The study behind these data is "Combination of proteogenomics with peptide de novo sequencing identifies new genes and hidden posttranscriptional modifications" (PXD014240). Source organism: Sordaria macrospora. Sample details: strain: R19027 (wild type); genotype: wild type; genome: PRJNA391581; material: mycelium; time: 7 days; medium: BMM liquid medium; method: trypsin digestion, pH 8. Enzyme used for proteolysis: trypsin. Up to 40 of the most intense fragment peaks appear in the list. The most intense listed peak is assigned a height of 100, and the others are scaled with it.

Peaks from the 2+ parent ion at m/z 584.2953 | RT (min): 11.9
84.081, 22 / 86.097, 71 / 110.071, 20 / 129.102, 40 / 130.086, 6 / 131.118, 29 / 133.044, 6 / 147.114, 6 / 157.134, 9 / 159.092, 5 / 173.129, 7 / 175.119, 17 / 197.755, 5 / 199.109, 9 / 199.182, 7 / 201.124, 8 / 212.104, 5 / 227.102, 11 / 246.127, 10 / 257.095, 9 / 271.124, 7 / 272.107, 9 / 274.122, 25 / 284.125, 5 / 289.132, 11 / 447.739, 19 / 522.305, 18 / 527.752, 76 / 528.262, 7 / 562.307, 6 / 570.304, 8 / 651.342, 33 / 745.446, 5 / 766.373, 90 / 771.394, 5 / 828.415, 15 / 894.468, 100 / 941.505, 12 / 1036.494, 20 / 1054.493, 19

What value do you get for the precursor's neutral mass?
By the relation M = (m/z − 1.00728) × 2, M is 1166.576 Da.

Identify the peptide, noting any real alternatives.
1. IC[Carbamidomethyl]KDETFVR - 99%

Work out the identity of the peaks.
mz,ion
894.468,y7
766.373,y6
527.752,y8^2+
86.097,Imm-L/I
651.342,y5
274.122,b2
84.081,Imm-K-NH3
1036.494,y8-H2O
1054.493,y8
447.739,y7^2+
522.305,y4
175.119,y1
289.132,int. C[Carbamidomethyl]K
246.127,a2
133.044,Imm-C(cam)

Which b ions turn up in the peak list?
b2.

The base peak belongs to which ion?
m/z 894.468 is due to y7, that is, the last 7 residues (KDETFVR), charge 1+.

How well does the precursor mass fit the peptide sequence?
Computed m/z 584.2950, giving +0.6 ppm error.